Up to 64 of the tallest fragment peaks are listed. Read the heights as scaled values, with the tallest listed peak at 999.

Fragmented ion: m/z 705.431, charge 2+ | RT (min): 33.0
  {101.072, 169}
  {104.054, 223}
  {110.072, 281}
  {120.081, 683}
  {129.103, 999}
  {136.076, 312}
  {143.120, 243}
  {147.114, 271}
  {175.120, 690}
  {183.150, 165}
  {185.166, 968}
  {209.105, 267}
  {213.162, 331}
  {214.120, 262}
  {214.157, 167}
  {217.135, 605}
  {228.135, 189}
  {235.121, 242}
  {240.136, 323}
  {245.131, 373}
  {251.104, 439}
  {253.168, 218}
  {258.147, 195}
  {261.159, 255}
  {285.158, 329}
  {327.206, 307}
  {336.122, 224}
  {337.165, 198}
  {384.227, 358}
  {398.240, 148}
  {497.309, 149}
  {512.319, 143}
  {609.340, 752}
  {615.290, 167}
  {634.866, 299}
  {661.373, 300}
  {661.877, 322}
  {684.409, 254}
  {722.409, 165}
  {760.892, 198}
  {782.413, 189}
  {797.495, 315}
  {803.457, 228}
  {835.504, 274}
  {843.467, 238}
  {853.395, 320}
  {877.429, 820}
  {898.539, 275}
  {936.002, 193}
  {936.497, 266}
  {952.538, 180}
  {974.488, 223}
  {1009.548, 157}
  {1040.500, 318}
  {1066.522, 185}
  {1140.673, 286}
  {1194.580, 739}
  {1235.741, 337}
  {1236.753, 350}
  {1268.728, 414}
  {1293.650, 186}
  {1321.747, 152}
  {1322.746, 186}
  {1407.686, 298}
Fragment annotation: y_1 at 175.12 | b_2-NH3 at 253.17 | b_4 at 512.32 | y_6 at 684.41 | b_7 at 797.50 | y_8 at 898.54 | y_10 at 1140.67 | b_11 at 1235.74 | b_11 M+1 at 1236.75
First choice: LRLETIAPLLDR
Confidence: 90%
Formula: C63H112N18O18
Theoretical neutral mass: 1408.8402 Da
From protein: Bifunctional protein GlmU (glmU, A0A4P6HQH6)
Protein positions: 179-190
Measured neutral mass: 1408.847 Da
Residues whose order the peaks leave open: L1-R2, L3-E4, T5-I6, P8-D11
Probably co-isolated: IVGGVAVINVGAATETEMKEK (3+), giving y_1 at 147.11 | b_2 at 213.16 | b_4 at 327.21 | b_6 at 497.31 | y_11 at 1194.58 | y_12 at 1293.65 | y_13 at 1407.69

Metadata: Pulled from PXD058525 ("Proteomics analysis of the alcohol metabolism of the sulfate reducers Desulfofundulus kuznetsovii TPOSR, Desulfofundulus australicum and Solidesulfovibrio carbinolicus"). Sample conditions: material: cells; genotype: wild type; treatment: electron donor: methanol; dose: 20 mM; medium: sulfate basal medium with cobalt and vitamin B12; time: mid-exponential phase. Proteins were cut into peptides with trypsin. For these measurements the instrument was Orbitrap Exploris 480 and fragmentation was done by HCD.